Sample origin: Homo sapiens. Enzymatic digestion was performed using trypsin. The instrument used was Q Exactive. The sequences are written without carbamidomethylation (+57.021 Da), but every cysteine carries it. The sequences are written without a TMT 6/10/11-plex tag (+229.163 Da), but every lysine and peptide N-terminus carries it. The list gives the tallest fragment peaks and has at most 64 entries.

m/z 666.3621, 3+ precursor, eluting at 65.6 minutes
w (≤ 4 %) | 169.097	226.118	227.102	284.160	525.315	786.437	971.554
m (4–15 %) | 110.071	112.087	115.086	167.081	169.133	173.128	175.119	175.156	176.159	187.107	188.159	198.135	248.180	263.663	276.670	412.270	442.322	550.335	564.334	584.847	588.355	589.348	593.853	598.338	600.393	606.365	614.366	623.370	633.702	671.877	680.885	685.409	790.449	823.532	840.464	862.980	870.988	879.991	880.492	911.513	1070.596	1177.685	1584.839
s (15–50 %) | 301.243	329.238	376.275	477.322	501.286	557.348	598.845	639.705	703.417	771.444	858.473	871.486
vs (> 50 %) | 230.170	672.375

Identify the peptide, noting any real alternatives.
1) VLDDVSIRS(ph)PETK, 0.98

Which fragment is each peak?
230.17  tag ion
672.38  b4
703.42  y4
329.24  b1
376.28  y1
557.35  b3
477.32  y2
301.24  a1
858.47  b6
771.44  b5
598.85  b9-H3PO4^2
633.70  precursor-H3PO4^3
840.46  b6-H2O
614.37  y9-H3PO4^2
564.33  b8^2
442.32  b2
606.37  y3
112.09  immonium R-NH3
588.36  y3-H2O
685.41  y4-H2O
671.88  y10-H3PO4^2
187.11  VS internal
971.55  b7
227.10  PE internal
169.10  VS-H2O internal

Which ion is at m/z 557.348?
The ion observed at m/z 557.348 is b3. It represents the first 3 residues (VLD), charge 1+.

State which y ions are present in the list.
y1, y2, y3 and y4.